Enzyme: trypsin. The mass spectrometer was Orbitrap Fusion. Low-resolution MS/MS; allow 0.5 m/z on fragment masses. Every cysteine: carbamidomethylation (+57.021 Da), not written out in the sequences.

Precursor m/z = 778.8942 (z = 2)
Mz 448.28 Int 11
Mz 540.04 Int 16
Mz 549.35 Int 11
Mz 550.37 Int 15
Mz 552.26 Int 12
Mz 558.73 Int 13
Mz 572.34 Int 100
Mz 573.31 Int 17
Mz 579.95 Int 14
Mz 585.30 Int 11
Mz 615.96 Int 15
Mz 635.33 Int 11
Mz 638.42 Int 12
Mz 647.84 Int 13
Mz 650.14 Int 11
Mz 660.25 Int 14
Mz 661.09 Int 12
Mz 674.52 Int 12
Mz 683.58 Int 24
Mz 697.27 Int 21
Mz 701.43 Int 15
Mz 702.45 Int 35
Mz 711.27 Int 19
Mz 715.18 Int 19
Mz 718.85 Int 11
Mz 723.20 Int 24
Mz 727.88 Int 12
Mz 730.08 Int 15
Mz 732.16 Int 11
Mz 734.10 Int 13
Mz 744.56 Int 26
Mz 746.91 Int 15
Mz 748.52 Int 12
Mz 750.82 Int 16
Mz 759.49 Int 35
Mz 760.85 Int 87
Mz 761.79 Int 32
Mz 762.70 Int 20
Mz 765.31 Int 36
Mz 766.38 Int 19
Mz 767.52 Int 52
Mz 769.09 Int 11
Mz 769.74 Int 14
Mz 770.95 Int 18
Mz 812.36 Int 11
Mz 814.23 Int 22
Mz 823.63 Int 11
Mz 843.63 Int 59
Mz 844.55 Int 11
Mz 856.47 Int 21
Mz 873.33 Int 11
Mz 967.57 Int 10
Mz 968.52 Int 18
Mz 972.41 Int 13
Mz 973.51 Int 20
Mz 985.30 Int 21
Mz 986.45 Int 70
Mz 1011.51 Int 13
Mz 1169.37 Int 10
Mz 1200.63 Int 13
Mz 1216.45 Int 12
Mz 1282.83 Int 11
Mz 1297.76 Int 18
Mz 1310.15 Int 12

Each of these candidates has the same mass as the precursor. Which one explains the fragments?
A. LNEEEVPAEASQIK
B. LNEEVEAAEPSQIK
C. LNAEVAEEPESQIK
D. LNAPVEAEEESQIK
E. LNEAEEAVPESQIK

Answer: B
Ion types: b and y; matched: 5 for A, 10 for B, 4 for C, 2 for D and 5 for E.

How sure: secure, 99%
Fragment annotation: {"572.34": "y5", "701.43": "y6", "843.63": "y8", "972.41": "y9", "1200.63": "y11", "585.30": "b5", "856.47": "b8", "985.30": "b9", "1297.76": "b12", "697.27": "b6-NH3", "767.52": "b7-H2O", "967.57": "b9-H2O", "968.52": "b9-NH3", "573.31": "y5 iso1", "844.55": "y8 iso1"}